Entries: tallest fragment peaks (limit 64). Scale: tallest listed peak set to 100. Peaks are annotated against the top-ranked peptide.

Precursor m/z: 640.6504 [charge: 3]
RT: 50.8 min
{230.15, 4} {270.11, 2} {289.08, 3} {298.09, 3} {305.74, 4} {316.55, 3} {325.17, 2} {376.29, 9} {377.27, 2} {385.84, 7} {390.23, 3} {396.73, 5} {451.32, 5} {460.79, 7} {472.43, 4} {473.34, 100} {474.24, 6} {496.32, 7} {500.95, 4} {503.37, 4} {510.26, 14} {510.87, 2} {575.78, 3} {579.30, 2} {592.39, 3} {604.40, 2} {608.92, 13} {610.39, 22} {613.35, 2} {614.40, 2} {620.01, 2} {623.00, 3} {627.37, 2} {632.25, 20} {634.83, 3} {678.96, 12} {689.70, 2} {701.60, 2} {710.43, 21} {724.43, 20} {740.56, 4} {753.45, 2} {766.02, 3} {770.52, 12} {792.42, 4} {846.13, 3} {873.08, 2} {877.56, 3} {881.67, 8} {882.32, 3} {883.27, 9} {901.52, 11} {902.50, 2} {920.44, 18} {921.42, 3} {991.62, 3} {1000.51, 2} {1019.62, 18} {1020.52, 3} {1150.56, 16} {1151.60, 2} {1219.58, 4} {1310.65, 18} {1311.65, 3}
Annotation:
  376.29 y1 +K(+229.16)
  473.34 y2 +P
  610.39 y3 +H
  305.74 y3²⁺
  770.52 y4 +C(+57.02)
  385.84 y4²⁺
  901.52 y5 +M
  451.32 y5²⁺
  1000.51 y6 +V
  500.95 y6²⁺
  766.02 y10²⁺
  390.23 b1 +(+229.16)-C(+57.02)
  503.37 b2 +L
  632.25 b3 +E
  792.42 b4 +C(+57.02)
  920.44 b5 +Q
  460.79 b5²⁺
  1019.62 b6 +V
  510.26 b6²⁺
  1150.56 b7 +M
  575.78 b7²⁺
  1310.65 b8 +C(+57.02)
  724.43 b9²⁺ +H
  592.39 y3-H2O
  753.45 y4-NH3
  604.40 a3
  377.27 y1 13C
  474.24 y2 13C
  921.42 b5 13C
  1020.52 b6 13C
  1151.60 b7 13C
  1311.65 b8 13C
Match: (+229.16)-C(+57.02)LEC(+57.02)QVMC(+57.02)HPK(+229.16)
Match probability: 0.99
Next best: none
Modified residues: a TMT 6/10/11-plex tag on the N-terminus, carbamidomethylation on C1, carbamidomethylation on C4, carbamidomethylation on C8 and a TMT 6/10/11-plex tag on K11 | Formula: C74[13C]8H136N20[15N]2O22S4 | Precursor error: +0.1 ppm | Bond coverage: 10 of 10 | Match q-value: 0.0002 | Precursor neutral mass: 1918.929 Da

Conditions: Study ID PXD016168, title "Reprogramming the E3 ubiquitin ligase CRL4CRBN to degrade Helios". The sample derives from Homo sapiens. Experimental condition: run type: fraction series; strain: Jurkat; material: cells; health: T-cell acute lymphoblastic leukemia cell line; time: 4 hours; tmt channels: vehicle (DMSO) x3, ALV1 1 µM, ALV2 1 µM; fraction: 24. The digestion used trypsin. The mass spectrometer used was Orbitrap Fusion Lumos, with CID as the fragmentation method. The fragment scans are low resolution (about ±0.5 m/z).